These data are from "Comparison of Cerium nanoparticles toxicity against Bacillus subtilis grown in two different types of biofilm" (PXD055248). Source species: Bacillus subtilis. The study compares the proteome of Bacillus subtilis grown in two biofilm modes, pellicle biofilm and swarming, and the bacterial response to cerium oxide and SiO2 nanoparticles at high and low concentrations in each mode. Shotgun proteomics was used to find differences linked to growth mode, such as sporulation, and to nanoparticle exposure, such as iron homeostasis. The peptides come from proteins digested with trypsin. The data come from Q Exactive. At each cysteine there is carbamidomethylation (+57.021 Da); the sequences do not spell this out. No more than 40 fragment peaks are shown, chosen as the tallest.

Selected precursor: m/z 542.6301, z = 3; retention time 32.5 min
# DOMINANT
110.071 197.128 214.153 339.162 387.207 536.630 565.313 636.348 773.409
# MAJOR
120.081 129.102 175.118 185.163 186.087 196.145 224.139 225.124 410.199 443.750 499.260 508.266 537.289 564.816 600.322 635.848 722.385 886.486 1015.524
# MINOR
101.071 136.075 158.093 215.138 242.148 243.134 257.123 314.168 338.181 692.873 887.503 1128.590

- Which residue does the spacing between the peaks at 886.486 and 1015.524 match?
  It works out to 129.038, which fits glutamine (Q) with deamidation (residue mass 129.043).

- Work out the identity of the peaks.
  101.071 [a1], 110.071 [imm. H], 136.075 [imm. Y], 158.093 [y1-NH3], 175.118 [y1], 186.087 [internal NA], 214.153 [a2], 215.138 [internal IQ[Deamidated]-CO], 224.139 [b2-H2O], 225.124 [b2-NH3], 242.148 [b2], 243.134 [internal IQ[Deamidated]], 257.123 [internal NAA], 314.168 [internal AIQ[Deamidated]], 338.181 [y2], 339.162 [b3-NH3], 387.207 [y6++], 410.199 [b4-NH3], 443.750 [y7++], 508.266 [y8++], 536.630 [precursor-H2O+++], 564.816 [y9++], 565.313 [y4], 600.322 [y10++], 635.848 [y11++], 636.348 [y5], 692.873 [y12++], 722.385 [b7-H2O], 773.409 [y6], 886.486 [y7], 1015.524 [y8]

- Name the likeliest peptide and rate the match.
  QLNAAIQ[Deamidated]LHAQVYR (prob. 99%)

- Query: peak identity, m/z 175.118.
  Identity of m/z 175.118: y1 - the last residue (R), charge 1+.

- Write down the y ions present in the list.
  y1, y2, y4, y5, y6, y7, y8, y9, y10, y11 and y12.

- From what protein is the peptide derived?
  Spore coat protein F (cotF, P23261), residues 116 to 129.